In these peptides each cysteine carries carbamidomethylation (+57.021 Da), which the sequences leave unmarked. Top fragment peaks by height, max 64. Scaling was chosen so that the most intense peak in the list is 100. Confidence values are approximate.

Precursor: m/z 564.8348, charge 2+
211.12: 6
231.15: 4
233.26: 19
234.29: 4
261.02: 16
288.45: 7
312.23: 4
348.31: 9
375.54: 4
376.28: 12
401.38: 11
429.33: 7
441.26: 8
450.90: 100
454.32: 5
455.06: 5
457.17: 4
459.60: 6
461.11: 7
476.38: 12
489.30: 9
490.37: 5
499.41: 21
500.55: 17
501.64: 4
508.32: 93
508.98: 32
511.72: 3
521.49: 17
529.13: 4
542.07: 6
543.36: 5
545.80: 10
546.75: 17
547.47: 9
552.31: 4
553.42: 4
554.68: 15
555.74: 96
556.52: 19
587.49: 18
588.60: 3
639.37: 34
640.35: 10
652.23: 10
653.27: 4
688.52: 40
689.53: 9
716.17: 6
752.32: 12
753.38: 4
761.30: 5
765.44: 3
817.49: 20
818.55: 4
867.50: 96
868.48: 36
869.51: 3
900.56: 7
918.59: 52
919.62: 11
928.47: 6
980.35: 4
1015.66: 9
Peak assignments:
- y3, 401.38
- y5, 587.49
- y6, 688.52
- y7, 817.49
- y8, 918.59
- y9, 1015.66
- y9^2, 508.32
- b2, 211.12
- b3, 312.23
- b4, 441.26
- y8-18, 900.56
- y9-18^2, 499.41
- prec-18^2, 555.74
- y5 iso1, 588.60
- y6 iso1, 689.53
- y7 iso1, 818.55
- y8 iso1, 919.62
Match: LPTETSVILR, 99%
Molecular formula: C50H89N13O16; Theoretical neutral mass: 1127.6550 Da; Error: +0.0 ppm; Intensity explained: 39%; Residues the ladder does not order: S6-V7, I8-R10

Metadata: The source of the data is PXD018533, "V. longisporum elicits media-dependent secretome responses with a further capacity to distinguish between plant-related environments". Sampled organism(s): Verticillium longisporum. Sample conditions: strain: Vl43; material: culture supernatant (exoproteome); medium: simulated xylem medium; time: 4 days in test medium after 4 days pre-culture. Enzyme used for proteolysis: trypsin. Instrument: LTQ Orbitrap Velos; fragmentation: CID. Low-resolution MS/MS; allow 0.5 m/z on fragment masses.